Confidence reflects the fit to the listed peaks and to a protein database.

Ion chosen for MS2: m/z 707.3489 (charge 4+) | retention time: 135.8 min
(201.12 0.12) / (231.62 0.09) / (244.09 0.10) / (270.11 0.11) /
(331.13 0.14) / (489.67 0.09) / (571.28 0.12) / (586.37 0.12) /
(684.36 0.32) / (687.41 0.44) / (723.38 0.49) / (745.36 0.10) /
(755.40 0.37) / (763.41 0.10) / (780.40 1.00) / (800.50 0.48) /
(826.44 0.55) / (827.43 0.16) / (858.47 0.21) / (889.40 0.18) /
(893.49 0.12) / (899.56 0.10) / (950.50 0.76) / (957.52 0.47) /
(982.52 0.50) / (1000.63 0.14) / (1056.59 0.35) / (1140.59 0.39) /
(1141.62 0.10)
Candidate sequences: {"TGWSDASLAVENALAAESAGVAALAMHGR": 0.90}
PTMs: none | Elemental formula: C120H192N36O41S | Error: -3.6 ppm | Matched intensity: 29% | Backbone bonds with an ion: 7 of 28 | From protein: tRNA-dihydrouridine synthase (SMU_187c, Q8DW83) | Taxon: Streptococcus mutans | Order not fixed by the main ion series: T1-A9, V10-E17, S18-A19, G20-V21, A25-R29
Assigned peaks: 826.44 = y8 | 982.52 = y10 | 1140.59 = y12 | 755.40 = y7 | 684.36 = y6 | 889.40 = b9 | 571.28 = y5

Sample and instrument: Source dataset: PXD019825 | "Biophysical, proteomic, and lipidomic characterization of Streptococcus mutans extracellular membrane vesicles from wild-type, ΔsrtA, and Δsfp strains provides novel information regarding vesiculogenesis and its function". Derived from Streptococcus mutans serotype C. Experimental condition: material: cytoplasmic membrane; medium: Terleckyj defined medium; genotype: sfp deletion. The proteins had been digested by trypsin. MS/MS acquired on Q Exactive HF.